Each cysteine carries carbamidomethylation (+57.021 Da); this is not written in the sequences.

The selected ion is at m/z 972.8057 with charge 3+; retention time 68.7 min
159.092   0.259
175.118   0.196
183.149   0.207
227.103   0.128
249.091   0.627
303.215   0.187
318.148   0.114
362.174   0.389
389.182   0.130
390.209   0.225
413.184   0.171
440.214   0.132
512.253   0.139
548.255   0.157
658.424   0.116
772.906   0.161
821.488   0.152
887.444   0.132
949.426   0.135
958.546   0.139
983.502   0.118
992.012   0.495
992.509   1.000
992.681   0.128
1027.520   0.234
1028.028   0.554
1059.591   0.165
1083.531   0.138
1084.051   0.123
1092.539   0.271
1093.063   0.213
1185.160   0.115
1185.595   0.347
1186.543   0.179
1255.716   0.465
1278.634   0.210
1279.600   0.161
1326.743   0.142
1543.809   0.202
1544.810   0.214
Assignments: 175.118 = y1 +R, 303.215 = y2 +K, 658.424 = y5 +IIE, 821.488 = y6 +Y, 958.546 = y7 +H, 1059.591 = y8 +T, 1255.716 = y10 +PV, 1326.743 = y11 +A, 1543.809 = y13 +GC, 992.012 = y17++, 1027.520 = y18++ +A, 249.091 = b2 +M[Oxidation]T, 362.174 = b3 +L, 548.255 = b4 +W, 1186.543 = b20++, 983.502 = y17-NH3++, 1083.531 = y19-NH3++, 440.214 = int(PLND), 159.092 = imm(W), 992.509 = y17++ isotope, 1028.028 = y18++ isotope, 1544.810 = y13 isotope
Top hit: M[Oxidation]TLWWEAPLNDGCAPVTHYIIEKR [0.90]
Modified residues: oxidation on M1
Calculated mass: 2915.4099 Da
Precursor mass error: -5.0 ppm
Explained intensity: 67%
Cleavages seen: 15 of 23
Protein match: Titin (Ttn, A2ASS6)
Position in protein: 29858-29881
Measured neutral mass: 2915.395 Da

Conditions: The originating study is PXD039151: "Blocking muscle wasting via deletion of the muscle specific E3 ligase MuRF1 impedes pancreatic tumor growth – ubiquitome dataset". The sample was prepared from Mus musculus. Experimental condition: material: tibialis anterior muscle (pooled); extract: diGly (K-ε-GG) ubiquitin remnant peptide enrichment. Digestion of the proteins employed trypsin. Instrument and fragmentation method: Orbitrap Fusion Lumos, HCD.